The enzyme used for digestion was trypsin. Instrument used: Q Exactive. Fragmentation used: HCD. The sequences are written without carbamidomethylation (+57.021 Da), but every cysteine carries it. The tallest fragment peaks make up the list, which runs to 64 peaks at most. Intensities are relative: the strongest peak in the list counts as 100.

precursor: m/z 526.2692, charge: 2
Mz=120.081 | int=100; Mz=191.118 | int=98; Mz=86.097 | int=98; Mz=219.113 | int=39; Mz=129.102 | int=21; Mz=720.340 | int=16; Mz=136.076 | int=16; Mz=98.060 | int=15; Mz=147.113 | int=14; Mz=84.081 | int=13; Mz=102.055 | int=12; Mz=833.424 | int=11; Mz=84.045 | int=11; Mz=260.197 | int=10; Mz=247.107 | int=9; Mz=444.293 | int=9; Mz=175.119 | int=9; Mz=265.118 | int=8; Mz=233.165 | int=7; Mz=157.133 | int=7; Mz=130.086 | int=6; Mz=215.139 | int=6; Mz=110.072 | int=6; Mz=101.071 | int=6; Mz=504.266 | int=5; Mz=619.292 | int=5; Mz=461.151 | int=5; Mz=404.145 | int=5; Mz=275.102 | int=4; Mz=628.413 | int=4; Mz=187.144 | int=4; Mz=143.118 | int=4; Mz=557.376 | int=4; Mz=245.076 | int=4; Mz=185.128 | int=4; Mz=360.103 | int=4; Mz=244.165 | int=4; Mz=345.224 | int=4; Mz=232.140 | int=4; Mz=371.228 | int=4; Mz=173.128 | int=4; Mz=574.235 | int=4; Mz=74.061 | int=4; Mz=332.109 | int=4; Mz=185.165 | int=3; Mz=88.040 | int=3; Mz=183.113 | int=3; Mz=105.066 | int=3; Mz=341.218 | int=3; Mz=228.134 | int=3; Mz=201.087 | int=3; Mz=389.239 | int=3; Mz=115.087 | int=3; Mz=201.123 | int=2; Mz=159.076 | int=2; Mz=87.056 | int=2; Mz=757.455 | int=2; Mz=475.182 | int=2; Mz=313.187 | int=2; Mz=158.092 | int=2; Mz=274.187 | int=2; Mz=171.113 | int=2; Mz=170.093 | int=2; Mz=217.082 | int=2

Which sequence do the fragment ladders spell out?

At charge 2+, a precursor m/z of 526.2692 gives a neutral mass of 1050.524 Da.

The y series is read from the C-terminus and starts from water plus a proton (19.018):
y1 147.113: +128.095 = K
y2 260.197: +113.084 = L/I
y3 389.239: +129.042 = E
y4 504.266: +115.027 = D
y5 619.292: +115.026 = D
y6 720.340: +101.048 = T
y7 833.424: +113.084 = L/I
Spacing between the final y ion and MH+: 218.11 = a gap consistent with A + F

What the steps support is [gap 218.11]LTDDELK; they leave the rest open. Each L may be isoleucine.

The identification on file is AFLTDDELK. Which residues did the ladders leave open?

218.11: AF, 218.106 by calculation
Its calculated mass is 1050.523 Da, and the precursor gives 1050.524.

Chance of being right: 99%
Fragment ions: immonium T at 74.061 | immonium E-H2O at 84.045 | immonium K-NH3 at 84.081 | immonium L/I at 86.097 | immonium D at 88.040 | immonium E at 102.055 | immonium F at 120.081 | y1-H2O at 129.102 | y1-NH3 at 130.086 | y1 at 147.113 | internal-LT-CO at 187.144 | a2 at 191.118 | internal-LT at 215.139 | internal-TD at 217.082 | b2 at 219.113 | internal-DE at 245.076 | y2 at 260.197 | internal-TDD at 332.109 | internal-DDE at 360.103 | y3-H2O at 371.228 | y3 at 389.239 | internal-TDDE at 461.151 | y4 at 504.266 | y5 at 619.292 | y6 at 720.340 | y7 at 833.424